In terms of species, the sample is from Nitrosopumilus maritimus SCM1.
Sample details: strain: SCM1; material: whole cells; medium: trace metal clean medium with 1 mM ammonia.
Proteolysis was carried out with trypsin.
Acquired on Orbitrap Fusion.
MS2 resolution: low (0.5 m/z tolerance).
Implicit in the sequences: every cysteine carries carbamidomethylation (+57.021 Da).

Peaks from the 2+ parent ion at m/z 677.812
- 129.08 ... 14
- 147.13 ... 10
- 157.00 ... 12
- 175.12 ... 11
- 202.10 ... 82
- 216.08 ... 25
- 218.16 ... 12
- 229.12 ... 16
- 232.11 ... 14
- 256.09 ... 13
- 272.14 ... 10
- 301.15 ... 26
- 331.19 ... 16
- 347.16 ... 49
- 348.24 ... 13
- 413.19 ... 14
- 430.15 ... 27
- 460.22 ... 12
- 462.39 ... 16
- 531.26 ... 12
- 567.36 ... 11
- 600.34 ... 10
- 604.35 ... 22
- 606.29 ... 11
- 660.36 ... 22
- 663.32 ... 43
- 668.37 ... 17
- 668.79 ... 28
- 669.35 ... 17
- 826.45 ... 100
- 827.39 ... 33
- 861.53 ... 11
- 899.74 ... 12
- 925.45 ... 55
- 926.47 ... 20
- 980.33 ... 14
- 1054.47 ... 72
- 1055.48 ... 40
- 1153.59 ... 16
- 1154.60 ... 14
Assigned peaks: 826.45 y(7), 202.10 b(2), 1054.47 y(9), 925.45 y(8), 663.32 y(6), 1055.48 y(9) isotope, 827.39 y(7) isotope, 668.79 prec-H2O++, 430.15 b(4), 301.15 b(3), 926.47 y(8) isotope, 1153.59 y(10), 331.19 y(3)-NH3, 129.08 y(1)-H2O, 1154.60 y(10) isotope, 413.19 b(4)-NH3, 348.24 y(3), 460.22 y(4)-NH3, 606.29 y(5), 147.13 y(1)
Interpretation: SNVEVYGEESNK
Confidence: 99%
PTMs: none | Cleavages seen: 8 of 11 | Observed mass: 1353.609 Da